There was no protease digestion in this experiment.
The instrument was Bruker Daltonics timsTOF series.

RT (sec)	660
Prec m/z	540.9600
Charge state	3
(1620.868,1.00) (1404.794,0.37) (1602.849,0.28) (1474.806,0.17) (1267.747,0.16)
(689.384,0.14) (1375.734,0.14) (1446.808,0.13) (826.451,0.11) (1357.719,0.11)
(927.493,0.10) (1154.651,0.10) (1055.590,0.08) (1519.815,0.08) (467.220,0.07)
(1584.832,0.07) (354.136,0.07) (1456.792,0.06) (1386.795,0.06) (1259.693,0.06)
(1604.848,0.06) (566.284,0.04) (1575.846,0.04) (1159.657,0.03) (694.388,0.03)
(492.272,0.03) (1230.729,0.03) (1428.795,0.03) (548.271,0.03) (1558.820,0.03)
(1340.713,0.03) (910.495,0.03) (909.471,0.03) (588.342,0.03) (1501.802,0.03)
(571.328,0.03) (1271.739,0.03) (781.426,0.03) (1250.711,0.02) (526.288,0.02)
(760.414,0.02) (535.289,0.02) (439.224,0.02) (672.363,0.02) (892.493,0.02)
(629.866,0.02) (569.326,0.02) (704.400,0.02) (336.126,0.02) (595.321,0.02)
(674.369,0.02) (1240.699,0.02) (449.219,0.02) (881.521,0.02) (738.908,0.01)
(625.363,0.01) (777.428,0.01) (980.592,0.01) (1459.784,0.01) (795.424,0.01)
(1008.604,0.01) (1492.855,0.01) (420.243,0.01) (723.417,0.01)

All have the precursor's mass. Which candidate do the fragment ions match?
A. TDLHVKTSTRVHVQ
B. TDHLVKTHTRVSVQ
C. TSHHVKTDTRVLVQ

Choice B, TDHLVKTHTRVSVQ. In terms of matched b and y ions, the counts are 14 for A, 18 for B and 4 for C.

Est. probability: 99%
Ions assigned: b3-H2O+ = 336.13, b3+ = 354.14, a4+ = 439.22, b4-H2O+ = 449.22, b4+ = 467.22, p-NH3+++ = 535.29, b5-H2O+ = 548.27, b5+ = 566.28, y10-NH3++ = 569.33, y5-NH3+ = 571.33, y5+ = 588.34, b10++ = 595.32, y11-H2O++ = 625.36, y6-NH3+ = 672.36, y6+ = 689.38, b6+ = 694.39, y13++ = 760.41, b7-H2O+ = 777.43, b7+ = 795.42, y7+ = 826.45, y8-H2O+ = 909.47, y8+ = 927.49, y9+ = 1055.59, y10+ = 1154.65, y11-NH3+ = 1250.71, y11+ = 1267.75, b12-H2O+ = 1357.72, b12+ = 1375.73, y12-H2O+ = 1386.80, y12+ = 1404.79, a13+ = 1446.81, b13-H2O+ = 1456.79, b13+ = 1474.81, y13-H2O+ = 1501.80, y13+ = 1519.82, p+ = 1620.87